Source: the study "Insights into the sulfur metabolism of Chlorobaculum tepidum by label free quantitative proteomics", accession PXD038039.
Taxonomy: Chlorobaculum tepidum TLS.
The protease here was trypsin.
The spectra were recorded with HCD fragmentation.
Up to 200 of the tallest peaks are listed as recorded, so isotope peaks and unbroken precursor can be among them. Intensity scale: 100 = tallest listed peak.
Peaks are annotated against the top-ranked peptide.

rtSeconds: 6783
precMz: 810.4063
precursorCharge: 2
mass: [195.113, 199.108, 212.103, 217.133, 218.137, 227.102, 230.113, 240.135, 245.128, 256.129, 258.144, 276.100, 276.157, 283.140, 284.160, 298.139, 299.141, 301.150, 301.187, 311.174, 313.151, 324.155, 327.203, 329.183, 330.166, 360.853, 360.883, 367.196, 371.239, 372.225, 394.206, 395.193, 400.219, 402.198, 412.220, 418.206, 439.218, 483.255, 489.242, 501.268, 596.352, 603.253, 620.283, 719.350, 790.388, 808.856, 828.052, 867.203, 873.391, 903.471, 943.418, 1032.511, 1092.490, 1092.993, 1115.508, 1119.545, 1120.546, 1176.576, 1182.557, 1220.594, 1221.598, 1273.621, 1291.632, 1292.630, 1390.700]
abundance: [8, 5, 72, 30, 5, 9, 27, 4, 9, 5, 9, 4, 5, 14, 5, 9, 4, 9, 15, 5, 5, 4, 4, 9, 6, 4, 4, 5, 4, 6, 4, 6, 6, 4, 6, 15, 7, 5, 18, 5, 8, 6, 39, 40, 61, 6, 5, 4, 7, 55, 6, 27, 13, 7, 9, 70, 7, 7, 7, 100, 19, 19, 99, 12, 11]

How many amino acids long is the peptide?
The peptide is 17 residues long.

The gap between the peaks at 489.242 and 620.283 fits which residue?
The gap comes to 131.041. The residue that fits is methionine (M), residue mass 131.040.

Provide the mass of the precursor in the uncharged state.
Subtract 1.00728 from the m/z and multiply the result by 2: 1618.798 Da.

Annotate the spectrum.
418.206: y4
489.242: y5
620.283: y6
719.350: y7
790.388: y8
903.471: y9
1032.511: y10
1119.545: y11
1220.594: y12
1291.632: y13
1390.700: y14
230.113: b3
329.183: b4
400.219: b5
501.268: b6
603.253: y6-NH3
1273.621: y13-H2O
212.103: b3-H2O
311.174: b4-H2O
483.255: b6-H2O
301.187: a4
372.225: a5
330.166: int. SEL
1120.546: y11 isotope
1221.598: y12 isotope
1292.630: y13 isotope

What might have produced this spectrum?
  GTAVATSELAVMAGADR: very strong, 99%

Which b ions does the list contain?
b3, b4, b5 and b6.

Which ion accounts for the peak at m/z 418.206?
Assignment for m/z 418.206: y4, i.e. the last 4 residues (GADR), charge 1+.

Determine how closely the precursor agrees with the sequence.
Since the calculated m/z is 810.4065, the error works out to -0.3 ppm.

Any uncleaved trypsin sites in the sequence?
Missed sites: 0.